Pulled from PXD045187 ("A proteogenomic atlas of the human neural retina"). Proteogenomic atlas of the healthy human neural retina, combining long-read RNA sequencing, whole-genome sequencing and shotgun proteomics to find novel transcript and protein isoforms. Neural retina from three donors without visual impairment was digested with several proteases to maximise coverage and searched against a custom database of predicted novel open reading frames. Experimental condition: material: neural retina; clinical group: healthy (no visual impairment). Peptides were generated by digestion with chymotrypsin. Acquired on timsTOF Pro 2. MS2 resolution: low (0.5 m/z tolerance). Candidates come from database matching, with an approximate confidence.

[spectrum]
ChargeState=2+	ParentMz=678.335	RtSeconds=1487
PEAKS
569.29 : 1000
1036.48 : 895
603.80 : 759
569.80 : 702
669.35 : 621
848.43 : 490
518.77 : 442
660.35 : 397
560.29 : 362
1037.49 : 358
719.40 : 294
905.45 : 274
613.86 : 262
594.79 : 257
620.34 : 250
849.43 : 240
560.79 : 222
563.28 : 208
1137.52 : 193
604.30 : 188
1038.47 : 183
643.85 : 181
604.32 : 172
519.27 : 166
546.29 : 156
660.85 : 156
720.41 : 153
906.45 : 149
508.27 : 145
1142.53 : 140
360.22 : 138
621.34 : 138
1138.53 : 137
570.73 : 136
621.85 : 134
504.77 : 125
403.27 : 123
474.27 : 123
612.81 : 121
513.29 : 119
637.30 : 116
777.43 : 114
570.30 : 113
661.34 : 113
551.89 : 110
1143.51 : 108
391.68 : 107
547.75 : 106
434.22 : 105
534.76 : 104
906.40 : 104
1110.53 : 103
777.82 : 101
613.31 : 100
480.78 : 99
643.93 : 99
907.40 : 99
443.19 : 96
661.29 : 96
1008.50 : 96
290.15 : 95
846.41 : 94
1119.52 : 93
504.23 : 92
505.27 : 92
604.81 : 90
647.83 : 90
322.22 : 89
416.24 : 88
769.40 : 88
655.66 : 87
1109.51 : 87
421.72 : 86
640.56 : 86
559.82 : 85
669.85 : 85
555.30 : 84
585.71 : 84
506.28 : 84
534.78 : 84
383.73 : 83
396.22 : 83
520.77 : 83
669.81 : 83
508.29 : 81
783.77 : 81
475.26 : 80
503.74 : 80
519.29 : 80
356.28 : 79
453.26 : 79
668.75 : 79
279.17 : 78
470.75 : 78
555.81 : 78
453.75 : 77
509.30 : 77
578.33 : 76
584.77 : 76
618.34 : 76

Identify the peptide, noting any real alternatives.
GRPPPDVEGMTSL (confident)

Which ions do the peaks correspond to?
y5 508.27; y6 637.30; y11 1142.53; b5 505.27; b6 620.34; b7 719.40; b8 848.43; b9 905.45; b9^2 453.26; b10 1036.48; b10^2 518.77; b11 1137.52; b11^2 569.29; b11-18 1119.52; parent-18^2 669.35; b7 M+1 720.41; b8 M+1 849.43; b9 M+1 906.40; b10 M+1 1037.49; b11 M+1 1138.53; y11 M+1 1143.51

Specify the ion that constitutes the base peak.
At m/z 569.29: b11^2, corresponding to the first 11 residues (GRPPPDVEGMT), charge 2+.

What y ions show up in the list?
y5, y6 and y11.

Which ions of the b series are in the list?
b5, b6, b7, b8, b9, b10 and b11.